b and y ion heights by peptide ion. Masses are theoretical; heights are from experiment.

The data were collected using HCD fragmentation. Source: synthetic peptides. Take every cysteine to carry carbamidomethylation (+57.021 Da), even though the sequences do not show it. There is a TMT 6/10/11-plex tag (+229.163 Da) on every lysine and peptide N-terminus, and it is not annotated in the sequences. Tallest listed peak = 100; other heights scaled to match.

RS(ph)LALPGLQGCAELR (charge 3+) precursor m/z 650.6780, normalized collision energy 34
175.119, 7 <y1>
193.639, 2 <b1++>
277.138, 17 <b2++>
288.203, 21 <y2>
333.681, 14 <b3++>
369.199, 100 <b4++>
386.271, 3 <b1>
425.741, 71 <b5++>
473.742, 1 <y8++>
474.267, 3 <b6++>
488.283, 4 <y4>
502.778, 10 <b7++>
550.779, 36 <y10++>
559.320, 7 <b8++>
607.322, 2 <y11++>
623.350, 6 <b9++>
648.313, 3 <y5>
705.335, 17 <y6>
737.391, 4 <b4>
831.915, 2 <b13++>
833.393, 10 <y7>
850.475, 9 <b5>
946.477, 2 <y8>
1003.499, 5 <y9>
1100.552, 24 <y10>
1213.636, 2 <y11>

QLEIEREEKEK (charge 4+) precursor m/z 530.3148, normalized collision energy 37
358.229, 35 <b1>
376.276, 18 <y1>
426.259, 47 <y6+++>
431.792, 29 <y3++>
471.313, 41 <b2>
496.313, 29 <y4++>
499.795, 18 <b6++>
505.318, 12 <y2>
506.968, 100 <y8+++>
560.834, 59 <y5++>
564.317, 6 <b7++>
581.661, 12 <b10+++>
587.677, 65 <y10+++>
600.355, 100 <b3>
628.838, 12 <b8++>
713.440, 24 <b4>
824.470, 6 <y9++>
842.482, 18 <b5>
881.012, 12 <y10++>

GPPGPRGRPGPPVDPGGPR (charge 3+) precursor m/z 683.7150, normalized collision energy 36
175.119, 3 <y1>
272.172, 1 <y2>
287.192, 3 <b1>
483.267, 92 <y5>
502.801, 4 <b8++>
579.838, 1 <b10++>
629.836, 1 <y13++>
726.425, 1 <b13++>
783.939, 100 <b14++>
889.487, 1 <b17++>
891.468, 1 <y9>
938.013, 2 <b18++>
948.490, 1 <y10>
1045.542, 3 <y11>

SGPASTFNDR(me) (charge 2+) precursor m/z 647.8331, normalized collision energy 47
189.135, 100 <y1>
304.162, 7 <y2>
317.202, 26 <b1>
374.224, 32 <b2>
418.204, 3 <y3>
471.276, 4 <b3>
542.314, 19 <b4>
565.273, 3 <y4>
629.346, 19 <b5>
666.321, 3 <y5>
730.393, 9 <b6>
753.353, 2 <y6>
824.390, 2 <y7>
921.442, 2 <y8>
978.464, 2 <y9>

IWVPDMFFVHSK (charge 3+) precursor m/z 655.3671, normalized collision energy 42
300.687, 30 <y3++>
343.254, 41 <b1>
350.221, 2 <y4++>
376.276, 33 <y1>
423.755, 1 <y5++>
463.308, 100 <y2>
529.334, 59 <b2>
600.367, 54 <y3>
628.402, 80 <b3>
699.435, 15 <y4>
840.482, 61 <b5>
846.503, 7 <y5>
971.522, 26 <b6>
993.572, 1 <y6>
1118.591, 10 <b7>
1265.659, 2 <b8>

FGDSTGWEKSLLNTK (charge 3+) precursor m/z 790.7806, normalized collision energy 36
376.276, 34 <y1>
377.239, 25 <b1>
434.260, 9 <b2>
477.323, 27 <y2>
549.287, 100 <b3>
591.366, 48 <y3>
631.416, 45 <y7++>
636.319, 9 <b4>
695.937, 15 <y8++>
704.450, 43 <y4>
733.888, 33 <b9++>
777.404, 39 <b10++>
788.977, 10 <y9++>
794.388, 14 <b6>
817.534, 29 <y5>
833.946, 34 <b11++>
868.011, 8 <y11++>
890.488, 27 <b12++>
904.567, 31 <y6>
911.527, 83 <y12++>
947.509, 25 <b13++>
969.041, 7 <y13++>
980.468, 15 <b7>
997.552, 38 <y14++>
998.033, 40 <b14++>
1109.510, 24 <b8>
1261.824, 6 <y7>
1390.867, 5 <y8>
1466.768, 2 <b9>
1779.968, 2 <b12>

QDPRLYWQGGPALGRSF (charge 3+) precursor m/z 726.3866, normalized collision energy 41
120.081, 4 <imm(F)>
166.086, 5 <y1>
253.118, 5 <y2>
358.229, 19 <b1>
363.708, 2 <b4++>
409.219, 1 <y3>
466.241, 4 <y4>
473.256, 100 <b2>
579.325, 2 <y5>
650.362, 1 <y6>
715.873, 5 <b10++>
747.415, 3 <y7>
764.399, 1 <b11++>
799.917, 2 <b12++>
804.436, 3 <y8>
852.952, 28 <y15++>
861.458, 9 <y9>
989.516, 4 <y10>
1175.596, 5 <y11>
1338.659, 3 <y12>
1451.743, 2 <y13>

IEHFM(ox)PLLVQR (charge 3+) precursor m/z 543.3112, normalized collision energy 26
175.119, 5 <y1>
303.178, 2 <y2>
305.182, 21 <b3++>
343.254, 1 <b1>
363.237, 18 <y6++>
378.716, 42 <b4++>
402.246, 7 <y3>
436.755, 8 <y7++>
452.233, 96 <b5++>
472.297, 11 <b2>
500.760, 3 <b6++>
510.289, 6 <y8++>
515.330, 14 <y4>
557.302, 9 <b7++>
578.818, 1 <y9++>
609.356, 39 <b3>
613.844, 7 <b8++>
628.414, 5 <y5>
663.378, 3 <b9++>
725.467, 100 <y6>
756.424, 9 <b4>
872.502, 10 <y7>
903.460, 7 <b5>
1019.571, 2 <y8>

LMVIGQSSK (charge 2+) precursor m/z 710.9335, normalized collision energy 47
343.254, 100 <b1>
376.276, 20 <y1>
463.308, 14 <y2>
474.295, 97 <b2>
550.340, 13 <y3>
573.363, 36 <b3>
678.398, 3 <y4>
686.447, 7 <b4>
735.420, 14 <y5>
743.469, 4 <b5>
848.504, 5 <y6>
871.527, 2 <b6>
947.572, 2 <y7>
1078.613, 1 <y8>

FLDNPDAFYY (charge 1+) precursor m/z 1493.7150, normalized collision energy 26
377.239, 12 <b1>
490.323, 14 <b2>
605.350, 100 <b3>
719.393, 74 <b4>
775.330, 9 <y6>
816.445, 10 <b5>
889.373, 3 <y7>
931.472, 92 <b6>
1002.509, 67 <b7>
1117.484, 2 <y9>
1149.578, 97 <b8>
1312.641, 68 <b9>

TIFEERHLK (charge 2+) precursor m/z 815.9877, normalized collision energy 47
331.218, 100 <b1>
376.276, 66 <y1>
444.302, 55 <b2>
489.360, 36 <y2>
503.282, 9 <b6++>
591.370, 36 <b3>
626.419, 44 <y3>
720.413, 36 <b4>
782.520, 8 <y4>
849.456, 25 <b5>
911.562, 12 <y5>
1005.557, 10 <b6>

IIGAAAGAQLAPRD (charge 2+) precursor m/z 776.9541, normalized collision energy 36
343.254, 100 <b1>
387.199, 17 <y3>
456.338, 38 <b2>
458.236, 8 <y4>
513.360, 16 <b3>
571.320, 5 <y5>
584.397, 17 <b4>
655.434, 17 <b5>
699.378, 2 <y6>
710.435, 11 <b13++>
726.471, 12 <b6>
770.416, 3 <y7>
783.493, 11 <b7>
827.437, 10 <y8>
854.530, 10 <b8>
898.474, 11 <y9>
969.511, 11 <y10>
982.588, 13 <b9>
1040.548, 6 <y11>
1095.672, 9 <b10>
1097.570, 38 <y12>
1166.709, 8 <b11>
1210.654, 44 <y13>